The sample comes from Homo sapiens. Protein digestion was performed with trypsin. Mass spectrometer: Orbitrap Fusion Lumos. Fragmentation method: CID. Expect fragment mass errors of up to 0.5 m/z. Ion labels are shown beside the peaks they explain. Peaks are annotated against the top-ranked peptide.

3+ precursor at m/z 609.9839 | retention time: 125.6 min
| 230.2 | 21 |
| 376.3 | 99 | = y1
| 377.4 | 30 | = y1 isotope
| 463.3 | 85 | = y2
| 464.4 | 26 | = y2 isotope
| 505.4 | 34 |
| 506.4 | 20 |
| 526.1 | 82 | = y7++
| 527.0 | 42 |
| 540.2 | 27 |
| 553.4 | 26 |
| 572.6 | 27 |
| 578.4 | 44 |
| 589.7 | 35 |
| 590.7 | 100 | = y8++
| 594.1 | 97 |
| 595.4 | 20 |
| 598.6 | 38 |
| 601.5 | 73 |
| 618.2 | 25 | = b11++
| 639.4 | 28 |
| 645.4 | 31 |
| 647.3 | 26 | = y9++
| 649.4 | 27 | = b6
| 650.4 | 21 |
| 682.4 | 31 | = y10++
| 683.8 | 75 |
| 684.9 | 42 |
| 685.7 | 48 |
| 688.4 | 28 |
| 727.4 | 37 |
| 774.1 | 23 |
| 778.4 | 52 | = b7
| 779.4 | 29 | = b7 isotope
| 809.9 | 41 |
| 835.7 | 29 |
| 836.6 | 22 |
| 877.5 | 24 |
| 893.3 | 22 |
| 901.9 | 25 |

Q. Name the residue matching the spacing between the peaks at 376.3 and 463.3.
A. The distance between the peaks is 87.0, which fits the residue mass of serine (S), 87.0.

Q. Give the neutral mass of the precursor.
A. It is 1826.930 Da, since (m/z − 1.00728) × 3 gives that value.

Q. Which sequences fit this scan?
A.
  TYEAALETIQNMSK(tmt), probability 99%

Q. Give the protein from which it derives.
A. 26S proteasome non-ATPase regulatory subunit 11 (PSMD11, O00231), residues 396 to 409.

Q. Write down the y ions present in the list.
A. y1, y2, y7, y8, y9 and y10.

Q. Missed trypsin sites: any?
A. There are none.

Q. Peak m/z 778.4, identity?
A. The signal at m/z 778.4 corresponds to b7, namely the first 7 residues (TYEAALE), charge 1+.